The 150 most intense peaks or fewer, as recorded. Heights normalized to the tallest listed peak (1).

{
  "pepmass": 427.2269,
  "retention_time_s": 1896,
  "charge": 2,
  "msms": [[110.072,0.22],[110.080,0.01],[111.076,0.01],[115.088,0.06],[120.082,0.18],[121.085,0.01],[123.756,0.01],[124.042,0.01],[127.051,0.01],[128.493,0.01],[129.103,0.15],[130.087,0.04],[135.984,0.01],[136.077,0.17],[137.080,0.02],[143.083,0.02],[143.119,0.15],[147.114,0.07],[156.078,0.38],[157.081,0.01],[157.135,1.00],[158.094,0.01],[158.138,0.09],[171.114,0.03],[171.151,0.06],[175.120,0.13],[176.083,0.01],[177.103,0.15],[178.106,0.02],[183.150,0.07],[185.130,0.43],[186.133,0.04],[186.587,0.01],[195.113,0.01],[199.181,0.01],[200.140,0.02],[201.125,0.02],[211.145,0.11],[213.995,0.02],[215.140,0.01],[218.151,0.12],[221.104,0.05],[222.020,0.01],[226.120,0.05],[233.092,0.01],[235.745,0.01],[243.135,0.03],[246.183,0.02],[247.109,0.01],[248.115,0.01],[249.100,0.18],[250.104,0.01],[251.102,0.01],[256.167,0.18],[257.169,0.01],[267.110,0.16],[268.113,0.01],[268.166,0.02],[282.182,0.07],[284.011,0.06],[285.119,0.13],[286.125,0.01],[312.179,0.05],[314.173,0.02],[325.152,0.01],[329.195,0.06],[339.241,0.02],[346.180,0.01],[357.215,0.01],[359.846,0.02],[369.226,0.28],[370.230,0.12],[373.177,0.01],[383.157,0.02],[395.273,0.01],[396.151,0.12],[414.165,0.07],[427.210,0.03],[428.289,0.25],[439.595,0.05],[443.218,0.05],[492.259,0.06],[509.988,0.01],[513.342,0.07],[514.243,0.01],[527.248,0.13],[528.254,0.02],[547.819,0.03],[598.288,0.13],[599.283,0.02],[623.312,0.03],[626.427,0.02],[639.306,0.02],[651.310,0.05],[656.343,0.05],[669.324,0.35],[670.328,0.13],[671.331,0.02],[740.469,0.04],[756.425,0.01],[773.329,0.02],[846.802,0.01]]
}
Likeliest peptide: ALAALEEH (99%)
Modified residues: none
Bonds covered: 6 of 7
Neutral mass: 852.439 Da
Annotated peaks: 156.078 y1 | 285.119 y2 | 414.165 y3 | 527.248 y4 | 598.288 y5 | 669.324 y6 | 185.130 b2 | 256.167 b3 | 267.110 y2-H2O | 396.151 y3-H2O | 651.310 y6-H2O | 157.135 a2 | 115.088 internal AA-CO | 143.083 internal AA | 215.140 internal LE-CO | 243.135 internal LE | 314.173 internal ALE | 443.218 internal ALEE | 110.072 imm(H) | 111.076 imm(H) 13C | 157.081 y1 13C | 158.138 a2 13C | 186.133 b2 13C | 257.169 b3 13C | 268.113 y2-H2O 13C | 286.125 y2 13C | 528.254 y4 13C | 670.328 y6 13C | 671.331 y6 13C2

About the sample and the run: Source species: Homo sapiens. Fragmentation mode: HCD.